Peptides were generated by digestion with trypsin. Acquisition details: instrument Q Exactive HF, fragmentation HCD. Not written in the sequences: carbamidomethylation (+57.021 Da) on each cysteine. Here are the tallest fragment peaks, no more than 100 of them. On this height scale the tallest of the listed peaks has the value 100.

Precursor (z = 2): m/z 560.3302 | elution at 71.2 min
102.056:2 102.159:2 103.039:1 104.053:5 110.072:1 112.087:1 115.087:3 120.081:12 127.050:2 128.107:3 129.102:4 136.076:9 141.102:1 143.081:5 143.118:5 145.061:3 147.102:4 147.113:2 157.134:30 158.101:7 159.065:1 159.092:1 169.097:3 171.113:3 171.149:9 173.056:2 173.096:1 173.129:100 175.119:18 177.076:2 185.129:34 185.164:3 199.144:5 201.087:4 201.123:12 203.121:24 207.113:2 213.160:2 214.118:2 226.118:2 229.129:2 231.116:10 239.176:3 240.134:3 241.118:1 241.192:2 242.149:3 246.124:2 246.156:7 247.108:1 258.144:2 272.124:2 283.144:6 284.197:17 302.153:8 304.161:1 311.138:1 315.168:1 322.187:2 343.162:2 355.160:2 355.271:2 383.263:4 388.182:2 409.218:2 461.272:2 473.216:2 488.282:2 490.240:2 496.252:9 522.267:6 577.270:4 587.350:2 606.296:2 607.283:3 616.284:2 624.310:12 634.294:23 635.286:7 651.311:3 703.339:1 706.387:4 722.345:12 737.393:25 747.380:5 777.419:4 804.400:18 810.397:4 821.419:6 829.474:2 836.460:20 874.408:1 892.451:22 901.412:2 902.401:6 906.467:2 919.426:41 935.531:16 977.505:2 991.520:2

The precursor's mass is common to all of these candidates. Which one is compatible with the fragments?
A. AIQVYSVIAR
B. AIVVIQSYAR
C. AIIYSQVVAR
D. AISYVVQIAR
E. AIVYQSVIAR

Answer: B

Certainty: 99%
Explained peaks:
* 112.087 = imm R-NH3
* 136.076 = imm Y
* 157.134 = a2
* 175.119 = y1
* 185.129 = b2
* 229.129 = y2-NH3
* 246.156 = y2
* 284.197 = b3
* 355.271 = a4
* 383.263 = b4
* 409.218 = y3
* 496.252 = y4
* 606.296 = y5-H2O
* 607.283 = y5-NH3
* 624.310 = y5
* 737.393 = y6
* 836.460 = y7
* 935.531 = y8